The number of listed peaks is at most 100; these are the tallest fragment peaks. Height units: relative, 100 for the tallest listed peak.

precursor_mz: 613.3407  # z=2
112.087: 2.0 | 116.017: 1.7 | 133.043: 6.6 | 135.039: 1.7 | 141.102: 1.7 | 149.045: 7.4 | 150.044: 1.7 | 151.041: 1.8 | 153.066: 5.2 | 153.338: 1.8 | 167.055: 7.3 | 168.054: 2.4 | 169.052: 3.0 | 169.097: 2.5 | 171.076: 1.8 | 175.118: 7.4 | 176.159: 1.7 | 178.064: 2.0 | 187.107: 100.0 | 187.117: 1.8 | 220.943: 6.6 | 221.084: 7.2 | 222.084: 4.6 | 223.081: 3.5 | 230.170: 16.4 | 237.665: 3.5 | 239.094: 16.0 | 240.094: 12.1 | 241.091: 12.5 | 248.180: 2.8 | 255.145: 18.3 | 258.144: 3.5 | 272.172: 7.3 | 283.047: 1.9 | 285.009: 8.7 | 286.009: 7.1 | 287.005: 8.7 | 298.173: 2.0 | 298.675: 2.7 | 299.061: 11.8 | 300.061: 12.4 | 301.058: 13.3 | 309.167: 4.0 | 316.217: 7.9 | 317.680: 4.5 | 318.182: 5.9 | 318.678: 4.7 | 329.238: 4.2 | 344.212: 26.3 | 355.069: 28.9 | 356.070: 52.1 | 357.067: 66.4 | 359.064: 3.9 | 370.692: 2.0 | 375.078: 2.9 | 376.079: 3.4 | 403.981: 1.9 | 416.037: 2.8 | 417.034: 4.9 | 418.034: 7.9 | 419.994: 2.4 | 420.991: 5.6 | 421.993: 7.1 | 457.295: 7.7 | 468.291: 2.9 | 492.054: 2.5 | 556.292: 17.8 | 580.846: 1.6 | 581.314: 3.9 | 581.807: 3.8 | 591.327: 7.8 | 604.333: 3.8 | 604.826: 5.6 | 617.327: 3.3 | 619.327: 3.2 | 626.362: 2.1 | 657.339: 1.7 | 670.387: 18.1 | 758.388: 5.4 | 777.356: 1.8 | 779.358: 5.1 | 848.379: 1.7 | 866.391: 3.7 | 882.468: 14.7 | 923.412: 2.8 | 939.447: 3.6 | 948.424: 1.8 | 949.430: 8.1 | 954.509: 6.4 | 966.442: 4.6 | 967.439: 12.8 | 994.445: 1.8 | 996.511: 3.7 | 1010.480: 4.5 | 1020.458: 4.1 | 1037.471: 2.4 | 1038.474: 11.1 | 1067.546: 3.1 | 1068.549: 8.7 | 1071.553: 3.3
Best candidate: (+229.16)-NPDTTPVPR
Certainty: near certain, 99%
Molecular formula: C50[13C]4H89N14[15N]O17 | Precursor mass error: +0.2 ppm | Explained intensity: 20% | Bond coverage: 6 of 8 | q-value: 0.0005 | From protein: Carboxymuconolactone decarboxylase family protein (DQK91_13115, A0A6P1ZEQ9) | Protein positions: 4-12
Ion assignments:
112.087	R-NH3 immonium
175.118	y1
230.170	tag ion
255.145	y2-NH3
272.172	y2
316.217	a1
344.212	b1
468.291	y4
556.292	b3
604.333	parent-H2O++
604.826	parent-NH3++
657.339	b4
670.387	y6
758.388	b5
882.468	y8
954.509	b7

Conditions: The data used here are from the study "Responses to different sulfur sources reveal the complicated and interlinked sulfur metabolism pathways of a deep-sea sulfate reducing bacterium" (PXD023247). Taxonomy: Oceanidesulfovibrio marinus. Recorded for this sample: run type: fraction series; strain: CS1; material: cells. Enzymatic digestion was performed using trypsin. Acquisition details: instrument Q Exactive Plus, fragmentation HCD.